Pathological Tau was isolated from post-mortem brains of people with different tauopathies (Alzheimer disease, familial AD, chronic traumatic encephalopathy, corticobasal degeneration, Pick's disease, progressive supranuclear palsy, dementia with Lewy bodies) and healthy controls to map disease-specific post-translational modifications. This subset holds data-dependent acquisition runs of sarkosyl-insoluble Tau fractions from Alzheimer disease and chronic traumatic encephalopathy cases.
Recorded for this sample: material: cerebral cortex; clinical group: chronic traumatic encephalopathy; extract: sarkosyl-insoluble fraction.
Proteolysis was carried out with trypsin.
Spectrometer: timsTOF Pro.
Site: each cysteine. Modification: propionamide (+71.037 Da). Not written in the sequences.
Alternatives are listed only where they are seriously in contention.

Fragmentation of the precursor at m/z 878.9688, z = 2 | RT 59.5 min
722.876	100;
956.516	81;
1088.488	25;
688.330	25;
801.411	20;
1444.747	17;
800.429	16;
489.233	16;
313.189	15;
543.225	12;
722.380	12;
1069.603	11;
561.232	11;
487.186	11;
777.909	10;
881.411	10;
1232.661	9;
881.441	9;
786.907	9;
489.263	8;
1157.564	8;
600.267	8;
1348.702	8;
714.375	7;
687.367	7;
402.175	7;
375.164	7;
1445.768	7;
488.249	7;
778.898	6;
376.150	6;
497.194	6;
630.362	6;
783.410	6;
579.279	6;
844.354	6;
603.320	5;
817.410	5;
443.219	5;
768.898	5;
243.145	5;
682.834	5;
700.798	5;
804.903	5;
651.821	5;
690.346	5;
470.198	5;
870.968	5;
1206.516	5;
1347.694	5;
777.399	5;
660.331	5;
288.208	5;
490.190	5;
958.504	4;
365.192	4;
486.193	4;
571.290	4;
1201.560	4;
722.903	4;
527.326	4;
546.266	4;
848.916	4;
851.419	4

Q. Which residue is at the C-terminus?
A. Arginine, i.e. R.

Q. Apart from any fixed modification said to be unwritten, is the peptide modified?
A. Yes, namely deamidation on N5.

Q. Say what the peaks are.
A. 288.21 = y2; 313.19 = b3; 376.15 = PN[Deamidated]Y internal; 489.23 = PN[Deamidated]YI internal; 630.36 = y5; 688.33 = b6; 714.38 = y12-NH3 2+; 722.88 = y12 2+; 777.91 = y13-H2O 2+; 783.41 = b7-H2O; 786.91 = y13 2+; 801.41 = b7; 881.44 = b8-NH3; 956.52 = y8; 1069.60 = y9; 1232.66 = y10; 1347.69 = y11; 1348.70 = y11 M+1; 1444.75 = y12

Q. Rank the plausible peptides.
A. IAQPN[Deamidated]YIPTQQDVLR, 0.99

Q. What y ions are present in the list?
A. y2, y5, y8, y9, y10, y11, y12 and y13.

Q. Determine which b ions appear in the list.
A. b3, b6 and b7.